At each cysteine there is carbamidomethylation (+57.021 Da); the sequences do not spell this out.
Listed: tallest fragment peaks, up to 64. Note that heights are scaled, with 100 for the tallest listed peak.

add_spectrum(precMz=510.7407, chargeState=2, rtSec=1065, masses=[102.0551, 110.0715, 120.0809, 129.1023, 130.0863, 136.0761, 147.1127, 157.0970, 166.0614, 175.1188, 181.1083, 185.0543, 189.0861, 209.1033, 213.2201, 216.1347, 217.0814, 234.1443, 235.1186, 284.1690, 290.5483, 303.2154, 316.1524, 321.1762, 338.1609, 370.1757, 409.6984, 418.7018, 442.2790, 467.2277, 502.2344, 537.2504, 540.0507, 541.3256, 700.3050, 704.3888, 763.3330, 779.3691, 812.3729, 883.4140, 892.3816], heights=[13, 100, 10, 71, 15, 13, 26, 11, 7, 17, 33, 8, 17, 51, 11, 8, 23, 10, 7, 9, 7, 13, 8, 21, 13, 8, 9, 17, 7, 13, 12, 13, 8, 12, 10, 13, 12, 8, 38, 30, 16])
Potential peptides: {"HAFQTDSSK": 0.99}
Elemental formula: C43H65N13O16
Calculated monoisotopic mass: 1019.4672 Da
Cleavages seen: 6 of 8
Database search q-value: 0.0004
Source protein: Tyrosine-protein phosphatase non-receptor type 13 (Ptpn13, Q64512)
Residues: 837-845
Taxon: Mus musculus
Fragment ions: 147.1127 (y1 +K), 234.1443 (y2 +S), 321.1762 (y3 +S), 537.2504 (y5 +TD), 812.3729 (y7 +FQ), 883.4140 (y8 +A), 209.1033 (b2 +HA), 700.3050 (b6), 129.1023 (y1-H2O), 130.0863 (y1-NH3), 216.1347 (y2-H2O), 338.1609 (b3-H2O), 181.1083 (a2), 189.0861 (int TD-CO), 217.0814 (int TD), 110.0715 (Imm-H), 120.0809 (Imm-F)

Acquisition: The sample was taken from Mus musculus. Sample conditions: genotype: wild type; material: kidney; extract: integral membrane fraction (carbonate-extracted); time: adult. Digestion: trypsin.